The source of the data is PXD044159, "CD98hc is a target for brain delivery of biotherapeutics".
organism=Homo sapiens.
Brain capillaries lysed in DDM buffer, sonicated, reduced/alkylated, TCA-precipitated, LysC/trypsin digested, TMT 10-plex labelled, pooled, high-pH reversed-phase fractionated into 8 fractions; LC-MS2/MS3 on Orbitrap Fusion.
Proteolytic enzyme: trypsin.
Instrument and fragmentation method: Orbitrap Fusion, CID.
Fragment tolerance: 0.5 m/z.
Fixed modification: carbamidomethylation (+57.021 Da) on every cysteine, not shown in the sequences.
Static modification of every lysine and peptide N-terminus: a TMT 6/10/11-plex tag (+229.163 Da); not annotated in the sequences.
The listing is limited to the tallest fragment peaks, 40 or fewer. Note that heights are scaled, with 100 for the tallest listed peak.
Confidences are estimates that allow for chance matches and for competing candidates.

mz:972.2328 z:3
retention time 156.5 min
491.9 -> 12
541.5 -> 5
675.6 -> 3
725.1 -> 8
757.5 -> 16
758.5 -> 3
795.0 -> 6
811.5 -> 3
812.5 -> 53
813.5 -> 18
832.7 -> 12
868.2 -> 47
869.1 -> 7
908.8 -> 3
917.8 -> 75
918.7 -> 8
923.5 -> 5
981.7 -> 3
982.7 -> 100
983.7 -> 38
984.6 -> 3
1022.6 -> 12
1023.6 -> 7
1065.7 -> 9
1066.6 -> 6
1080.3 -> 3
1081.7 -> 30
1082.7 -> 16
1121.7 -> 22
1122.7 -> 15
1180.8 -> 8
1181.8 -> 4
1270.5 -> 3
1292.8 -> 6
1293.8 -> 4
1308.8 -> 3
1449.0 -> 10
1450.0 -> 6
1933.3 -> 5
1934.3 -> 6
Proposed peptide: AGAGLGGVPGVGGLGVSAGAVVPQPGAGVK - 0.90
Precursor error: -1.4 ppm; Explained intensity: 84%; Bond coverage: 11 of 29; Protein: Elastin (ELN, P15502); Taxon: Homo sapiens
Peak labels: 757.5 is y6; 982.7 is y8; 491.9 is y8++; 1081.7 is y9; 541.5 is y9++; 1180.8 is y10; 1308.8 is y12; 812.5 is b8; 1065.7 is b11; 1292.8 is b14; 675.6 is b15++; 1449.0 is b16; 725.1 is b16++; 832.7 is b19++; 868.2 is b20++; 917.8 is b21++; 1933.3 is b22; 795.0 is b18-H2O++; 908.8 is b21-H2O++; 758.5 is y6 M+1; 813.5 is b8 M+1; 983.7 is y8 M+1; 1066.6 is b11 M+1; 1082.7 is y9 M+1; 1181.8 is y10 M+1; 1293.8 is b14 M+1; 1934.3 is b22 M+1